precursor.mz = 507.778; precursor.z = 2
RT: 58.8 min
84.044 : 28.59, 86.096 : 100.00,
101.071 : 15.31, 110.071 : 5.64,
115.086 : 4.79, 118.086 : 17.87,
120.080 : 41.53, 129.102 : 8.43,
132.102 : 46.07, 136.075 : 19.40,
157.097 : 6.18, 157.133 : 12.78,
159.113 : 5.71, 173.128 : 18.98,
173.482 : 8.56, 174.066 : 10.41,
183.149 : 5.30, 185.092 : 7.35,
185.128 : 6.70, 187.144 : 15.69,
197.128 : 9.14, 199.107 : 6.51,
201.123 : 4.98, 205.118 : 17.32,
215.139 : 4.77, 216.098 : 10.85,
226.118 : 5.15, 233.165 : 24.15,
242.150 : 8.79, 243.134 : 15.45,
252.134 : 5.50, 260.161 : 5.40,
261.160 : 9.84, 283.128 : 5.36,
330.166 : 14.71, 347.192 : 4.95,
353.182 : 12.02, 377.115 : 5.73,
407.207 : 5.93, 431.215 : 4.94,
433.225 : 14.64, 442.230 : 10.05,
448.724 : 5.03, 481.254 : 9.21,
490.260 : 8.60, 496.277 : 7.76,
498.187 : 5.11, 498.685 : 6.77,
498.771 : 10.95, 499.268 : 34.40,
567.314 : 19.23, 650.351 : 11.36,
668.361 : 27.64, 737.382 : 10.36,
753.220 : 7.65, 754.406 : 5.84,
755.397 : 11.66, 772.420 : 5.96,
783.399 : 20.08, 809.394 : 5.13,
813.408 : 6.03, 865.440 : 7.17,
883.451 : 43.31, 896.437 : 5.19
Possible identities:
#1 LPSPTATSQL (prob. 0.98)
Modified residues: none
Molecular formula: C44H75N11O16
Calculated monoisotopic mass: 1013.5393 Da
Intensity explained: 54%
Bond coverage: 5 of 9
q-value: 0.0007
Protein: Heterogeneous nuclear ribonucleoprotein K (HNRNPK, P61978)
Residues: 114-123
Measured neutral mass: 1013.541 Da
Fragment ions:
m/z 84.044: imm(Q-NH3)
m/z 86.096: imm(L/I)
m/z 101.071: imm(Q)
m/z 132.102: y1
m/z 157.097: int PS-CO
m/z 183.149: a2
m/z 185.092: int PS
m/z 199.107: int PT
m/z 216.098: int SQ
m/z 242.150: y2-H2O
m/z 243.134: y2-NH3
m/z 260.161: y2
m/z 330.166: y3-NH3
m/z 347.192: y3
m/z 431.215: y4-NH3
m/z 496.277: b5
m/z 498.771: prec-H2O²⁺
m/z 499.268: prec-NH3²⁺
m/z 567.314: b6
m/z 650.351: b7-H2O
m/z 668.361: b7
m/z 737.382: b8-H2O
m/z 755.397: b8
m/z 865.440: b9-H2O
m/z 883.451: b9

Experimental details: Organism: Homo sapiens. Recorded for this sample: run type: fraction series; strain: SK-N-MC expressing HLA-A*02:01; material: cells; health: Ewing sarcoma; treatment: interferon gamma; dose: 100 IU/mL; time: 24 h; extract: HLA class I peptides (bb7.2 immunoprecipitation); fraction: 5. No enzymatic digestion preceded the measurement of these peptides. The instrument was Orbitrap Fusion, and the fragmentation method was HCD.